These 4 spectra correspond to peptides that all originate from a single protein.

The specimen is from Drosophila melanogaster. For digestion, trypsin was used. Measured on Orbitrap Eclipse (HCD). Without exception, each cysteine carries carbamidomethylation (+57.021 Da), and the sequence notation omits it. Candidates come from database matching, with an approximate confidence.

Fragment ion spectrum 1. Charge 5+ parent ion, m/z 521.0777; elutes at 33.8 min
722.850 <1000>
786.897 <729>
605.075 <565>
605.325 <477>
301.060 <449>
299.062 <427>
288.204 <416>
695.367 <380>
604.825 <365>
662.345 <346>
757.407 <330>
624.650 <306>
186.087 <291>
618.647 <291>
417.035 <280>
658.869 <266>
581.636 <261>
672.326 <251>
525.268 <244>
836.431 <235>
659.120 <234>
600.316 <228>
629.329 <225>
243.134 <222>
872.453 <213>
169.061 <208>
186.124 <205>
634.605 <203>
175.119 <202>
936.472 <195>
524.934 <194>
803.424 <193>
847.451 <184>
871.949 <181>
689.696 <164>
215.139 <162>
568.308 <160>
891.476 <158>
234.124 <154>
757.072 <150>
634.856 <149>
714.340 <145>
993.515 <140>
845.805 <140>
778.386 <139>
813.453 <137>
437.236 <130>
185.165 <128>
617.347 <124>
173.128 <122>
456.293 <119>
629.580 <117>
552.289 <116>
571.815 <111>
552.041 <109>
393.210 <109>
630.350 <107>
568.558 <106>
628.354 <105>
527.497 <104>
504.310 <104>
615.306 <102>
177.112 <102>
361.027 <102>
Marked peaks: y1 +R = 175.119 | y2 +I = 288.204 | y9(2+) = 615.306 | y10(2+) +N = 672.326 | y11(2+) +T = 722.850 | y12(2+) +K = 786.897 | y12(3+) = 524.934 | y13(2+) +V = 836.431 | y14(2+) +A = 871.949 | y14(3+) = 581.636 | y15(2+) +E = 936.472 | y15(3+) = 624.650 | y16(3+) +L = 662.345 | y17(3+) +V = 695.367 | y19(3+) +GK = 757.072 | b2 +AN = 186.087 | y11-NH3(2+) = 714.340 | y12-NH3(2+) = 778.386 | b2-NH3 = 169.061 | b6-NH3 = 600.316 | int(GK) = 186.124 | int(LE-CO) = 215.139 | int(LE) = 243.134 | y12(3+) 13C = 525.268 | y19(3+) 13C = 757.407 | y14(2+) 13C = 872.453
ID: ANFGKVLEAVKTNFNERHEEIR (near certain)

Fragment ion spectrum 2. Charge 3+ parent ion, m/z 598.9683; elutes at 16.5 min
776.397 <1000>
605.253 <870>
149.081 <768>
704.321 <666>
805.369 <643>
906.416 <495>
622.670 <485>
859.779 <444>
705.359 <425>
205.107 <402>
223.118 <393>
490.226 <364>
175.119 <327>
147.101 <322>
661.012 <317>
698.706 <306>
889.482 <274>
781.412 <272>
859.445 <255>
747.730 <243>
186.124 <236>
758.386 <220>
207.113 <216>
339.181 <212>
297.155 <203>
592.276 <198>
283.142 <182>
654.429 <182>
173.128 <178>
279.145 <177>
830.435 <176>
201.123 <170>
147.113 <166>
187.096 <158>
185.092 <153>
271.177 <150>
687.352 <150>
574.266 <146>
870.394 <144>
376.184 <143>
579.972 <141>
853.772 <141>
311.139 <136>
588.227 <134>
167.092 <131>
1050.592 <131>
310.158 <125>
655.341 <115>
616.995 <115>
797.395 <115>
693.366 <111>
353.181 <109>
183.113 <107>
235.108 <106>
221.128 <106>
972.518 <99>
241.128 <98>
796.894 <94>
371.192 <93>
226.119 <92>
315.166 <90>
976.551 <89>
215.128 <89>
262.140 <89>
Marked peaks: y1 +K = 147.113 | y2 +D = 262.140 | y3 +N = 376.184 | y4 +N = 490.226 | y5 +D = 605.253 | y6 +V = 704.321 | y7 +T = 805.369 | y8 +T = 906.416 | b5 = 592.276 | b6 +L = 705.359 | b6(2+) = 353.181 | b7 +A = 776.397 | b8 +L = 889.482 | y5-NH3 = 588.227 | b5-H2O = 574.266 | b6-H2O = 687.352 | b7-H2O = 758.386 | b9-H2O = 972.518
ID: KTCTTLALTTVDNNDK (near certain)

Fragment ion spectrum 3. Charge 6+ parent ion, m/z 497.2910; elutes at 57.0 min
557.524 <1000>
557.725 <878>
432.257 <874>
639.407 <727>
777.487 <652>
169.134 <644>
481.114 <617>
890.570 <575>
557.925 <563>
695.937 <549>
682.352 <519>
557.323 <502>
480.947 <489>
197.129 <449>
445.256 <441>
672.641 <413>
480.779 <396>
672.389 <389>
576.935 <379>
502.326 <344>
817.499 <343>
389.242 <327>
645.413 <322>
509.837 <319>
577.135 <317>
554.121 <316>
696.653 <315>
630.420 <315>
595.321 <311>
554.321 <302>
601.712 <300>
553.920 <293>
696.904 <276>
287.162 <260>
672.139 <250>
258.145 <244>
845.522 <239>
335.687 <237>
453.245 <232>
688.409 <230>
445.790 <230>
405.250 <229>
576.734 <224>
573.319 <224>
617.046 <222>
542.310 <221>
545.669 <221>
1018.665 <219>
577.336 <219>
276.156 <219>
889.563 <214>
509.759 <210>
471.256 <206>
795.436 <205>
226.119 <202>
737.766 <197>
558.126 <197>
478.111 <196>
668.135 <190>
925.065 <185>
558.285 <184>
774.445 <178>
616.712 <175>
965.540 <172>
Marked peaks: y2 +EK = 276.156 | y3 +L = 389.242 | y4 +L = 502.326 | y5 +K = 630.420 | y6 +F = 777.487 | y7 +L = 890.570 | y7(2+) = 445.790 | y8 +K = 1018.665 | y8(2+) = 509.837 | y11(2+) +TAV = 645.413 | y12(2+) +T = 695.937 | y14(2+) +DK = 817.499 | y16(3+) +TL = 616.712 | y18(3+) +SQ = 688.409 | y25(6+) = 480.779 | b2 +VP = 197.129 | y2-H2O = 258.145 | a2 = 169.134 | int(PPPI) = 405.250 | int(PPIH) = 445.256 | int(PPPIH) = 542.310 | int(PPIHQ) = 573.319 | y25(6+) 13C = 480.947 | y25(6+) 13C2 = 481.114 | y16(3+) 13C = 617.046
ID: VPPPIHQFSQTLDKTTAVKLFKLLEK (near certain)
Another precursor seems to contribute: LGSGGVVLLLNKKLKGIISYGSIR/5 at m/z 497.91, with y4 = 432.257 | b6 = 471.256 | y5 = 595.321 | y6 = 682.352 | y7 = 795.436 | y9 = 965.540

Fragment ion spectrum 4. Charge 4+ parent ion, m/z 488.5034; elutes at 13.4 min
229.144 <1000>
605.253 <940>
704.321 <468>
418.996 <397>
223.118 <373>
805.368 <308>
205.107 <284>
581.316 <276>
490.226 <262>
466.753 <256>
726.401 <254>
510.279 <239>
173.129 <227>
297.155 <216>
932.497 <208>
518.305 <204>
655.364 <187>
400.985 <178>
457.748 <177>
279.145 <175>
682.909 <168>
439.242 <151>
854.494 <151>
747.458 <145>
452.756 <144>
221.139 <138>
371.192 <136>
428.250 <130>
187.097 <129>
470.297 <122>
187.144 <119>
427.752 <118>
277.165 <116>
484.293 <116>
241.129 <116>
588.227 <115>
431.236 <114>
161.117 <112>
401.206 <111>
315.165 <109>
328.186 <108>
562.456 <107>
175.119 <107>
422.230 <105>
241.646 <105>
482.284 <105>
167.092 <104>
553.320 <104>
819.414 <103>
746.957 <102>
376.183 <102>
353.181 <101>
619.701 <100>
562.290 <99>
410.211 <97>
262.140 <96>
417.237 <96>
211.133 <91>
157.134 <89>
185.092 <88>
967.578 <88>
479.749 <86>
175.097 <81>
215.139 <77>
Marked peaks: y2 +DK = 262.140 | y3 +N = 376.183 | y4 +N = 490.226 | y5 +D = 605.253 | y6 +V = 704.321 | y7 +T = 805.368 | b7(2+) = 431.236 | b8 +A = 932.497 | b8(2+) = 466.753 | y5-NH3 = 588.227 | b5-H2O(2+) = 315.165 | b7-H2O(2+) = 422.230 | b8-H2O(2+) = 457.748
ID: RKTCTTLALTTVDNNDK (near certain)

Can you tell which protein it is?
Large ribosomal subunit protein eL8 (RpL7A, P46223).

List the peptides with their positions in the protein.
VPPPIHQFSQTLDKTTAVKLFKLLEK (81-106), RKTCTTLALTTVDNNDK (201-217), KTCTTLALTTVDNNDK (202-217), ANFGKVLEAVKTNFNERHEEIR (218-239).

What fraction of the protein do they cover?
Coverage by residue: 65 of 271 (24%).